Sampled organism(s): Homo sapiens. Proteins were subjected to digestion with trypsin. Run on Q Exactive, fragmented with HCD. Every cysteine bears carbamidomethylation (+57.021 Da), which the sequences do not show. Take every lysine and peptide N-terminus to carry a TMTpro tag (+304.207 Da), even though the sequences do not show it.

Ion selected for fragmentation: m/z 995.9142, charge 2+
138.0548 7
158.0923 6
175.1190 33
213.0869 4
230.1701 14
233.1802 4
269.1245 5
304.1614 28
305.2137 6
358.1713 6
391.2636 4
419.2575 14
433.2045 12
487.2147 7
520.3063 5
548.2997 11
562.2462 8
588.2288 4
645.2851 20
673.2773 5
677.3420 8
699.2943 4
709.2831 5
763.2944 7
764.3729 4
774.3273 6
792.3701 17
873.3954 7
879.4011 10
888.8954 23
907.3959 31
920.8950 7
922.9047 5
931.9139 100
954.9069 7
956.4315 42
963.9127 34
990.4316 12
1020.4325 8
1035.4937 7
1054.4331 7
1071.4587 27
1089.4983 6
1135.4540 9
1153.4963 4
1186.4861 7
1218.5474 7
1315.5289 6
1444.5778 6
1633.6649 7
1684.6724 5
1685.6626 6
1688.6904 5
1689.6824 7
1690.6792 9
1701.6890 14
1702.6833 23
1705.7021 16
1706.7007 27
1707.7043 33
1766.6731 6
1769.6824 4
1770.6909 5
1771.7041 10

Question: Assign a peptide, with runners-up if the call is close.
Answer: NEEDDM[+15.9949]VEM[+15.9949]EEER
Certainty: near certain, 99%

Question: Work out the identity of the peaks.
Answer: y1-NH3 at 158.0923, y1 at 175.1190, y2 at 304.1614, whole tag at 305.2137, a1 at 391.2636, b1 at 419.2575, y3 at 433.2045, a2 at 520.3063, b2 at 548.2997, y4 at 562.2462, y5-CH4SO at 645.2851, b3 at 677.3420, y5 at 709.2831, a4 at 764.3729, y6-CH4SO at 774.3273, b4 at 792.3701, y7-CH4SO at 873.3954, a5 at 879.4011, b5 at 907.3959, precursor-CH4SO 2+ at 963.9127, b6-CH4SO at 990.4316, y8-CH4SO at 1020.4325, b6 at 1054.4331, b7-CH4SO at 1089.4983, y9-CH4SO at 1135.4540, b7 at 1153.4963, b8-CH4SO at 1218.5474

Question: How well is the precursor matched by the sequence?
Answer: The calculated m/z comes out at 995.9125, for an error of +1.7 ppm.

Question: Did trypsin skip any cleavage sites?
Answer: It has none.

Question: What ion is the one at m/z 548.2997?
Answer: The ion at m/z 548.2997 is b2, corresponding to the first 2 residues (NE), charge 1+.

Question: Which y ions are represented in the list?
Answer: y1, y2, y3, y4 and y5.